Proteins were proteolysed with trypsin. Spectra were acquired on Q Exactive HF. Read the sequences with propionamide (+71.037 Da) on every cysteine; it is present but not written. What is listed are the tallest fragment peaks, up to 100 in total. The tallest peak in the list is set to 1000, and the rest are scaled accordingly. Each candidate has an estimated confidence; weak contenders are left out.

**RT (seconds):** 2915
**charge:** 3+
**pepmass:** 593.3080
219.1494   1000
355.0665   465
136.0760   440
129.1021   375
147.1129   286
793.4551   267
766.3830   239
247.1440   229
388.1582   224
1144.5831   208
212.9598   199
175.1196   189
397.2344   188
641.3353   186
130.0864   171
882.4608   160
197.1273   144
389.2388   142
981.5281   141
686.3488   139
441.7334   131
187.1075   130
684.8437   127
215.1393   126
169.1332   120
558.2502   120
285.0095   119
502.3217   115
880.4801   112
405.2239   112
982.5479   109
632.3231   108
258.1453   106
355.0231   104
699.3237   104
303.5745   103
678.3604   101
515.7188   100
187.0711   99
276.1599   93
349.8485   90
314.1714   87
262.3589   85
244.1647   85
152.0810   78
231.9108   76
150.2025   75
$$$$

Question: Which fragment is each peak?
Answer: 147.1129 -> y1 +K, 276.1599 -> y2 +E, 389.2388 -> y3 +I, 502.3217 -> y4 +I, 793.4551 -> y7 +PGH, 397.2344 -> y7 2+, 880.4801 -> y8 +S, 981.5281 -> y9 +T, 1144.5831 -> y10 +Y, 641.3353 -> y11 2+ +H, 684.8437 -> y12 2+ +S, 766.3830 -> y13 2+ +Y, 247.1440 -> b2 +FV, 129.1021 -> y1-H2O, 130.0864 -> y1-NH3, 258.1453 -> y2-H2O, 632.3231 -> y11-H2O 2+, 219.1494 -> a2, 388.1582 -> int. YSH, 405.2239 -> int. PGHI, 136.0760 -> Imm-Y

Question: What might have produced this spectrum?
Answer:
* FVYSHYTSPGHIIEK | highly likely, 90%

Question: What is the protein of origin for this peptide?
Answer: UDP-glucuronosyltransferase (LOC100140261, A0A3Q1M7T0), residues 171 to 185; number of other genes with the same peptide: 1.

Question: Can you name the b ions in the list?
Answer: b2.

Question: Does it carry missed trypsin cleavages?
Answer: Missed cleavages: none.

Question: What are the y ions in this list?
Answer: y1, y2, y3, y4, y7, y8, y9, y10, y11, y12 and y13.